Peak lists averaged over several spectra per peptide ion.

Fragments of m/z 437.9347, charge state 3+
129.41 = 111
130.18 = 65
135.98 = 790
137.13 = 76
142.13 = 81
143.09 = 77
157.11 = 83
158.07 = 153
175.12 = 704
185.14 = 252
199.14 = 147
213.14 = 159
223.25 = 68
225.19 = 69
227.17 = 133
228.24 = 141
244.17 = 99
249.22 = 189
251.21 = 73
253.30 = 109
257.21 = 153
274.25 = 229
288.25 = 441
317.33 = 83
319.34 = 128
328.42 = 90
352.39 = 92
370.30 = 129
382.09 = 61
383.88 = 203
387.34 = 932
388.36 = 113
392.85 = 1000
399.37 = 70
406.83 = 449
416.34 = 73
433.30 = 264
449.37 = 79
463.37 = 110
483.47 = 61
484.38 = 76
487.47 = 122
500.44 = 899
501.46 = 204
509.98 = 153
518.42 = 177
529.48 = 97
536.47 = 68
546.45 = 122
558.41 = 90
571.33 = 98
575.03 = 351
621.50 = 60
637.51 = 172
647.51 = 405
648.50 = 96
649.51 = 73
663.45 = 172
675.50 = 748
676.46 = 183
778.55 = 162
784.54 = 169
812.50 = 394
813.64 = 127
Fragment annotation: 175.12: y1 | 249.22: a2 | 257.21: y2-NH3 | 274.25: y2 | 319.34: y5^2 | 370.30: y3-NH3 | 383.88: y6^2 or y9^3 | 387.34: y3 | 388.36: y3 iso1 | 406.83: b6^2 | 416.34: b3-NH3 | 433.30: b3 | 463.37: b7^2 | 483.47: y4-NH3 | 500.44: y4 | 501.46: y4 iso1 | 518.42: y8^2 or a4 | 546.45: b4 | 575.03: y9^2 | 637.51: y5 | 675.50: b5 | 676.46: b5 iso1 | 812.50: b6 | 813.64: b6 iso1
Rank 1: YLRLEHLLVR
Reliability: 0.99
Formula: C61H102N18O14
Explained intensity: 52%
Bond coverage: 8 of 9

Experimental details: The sample was obtained from Zea mays. The spectra were recorded with HCD fragmentation. MS2 resolution: low (0.5 m/z tolerance).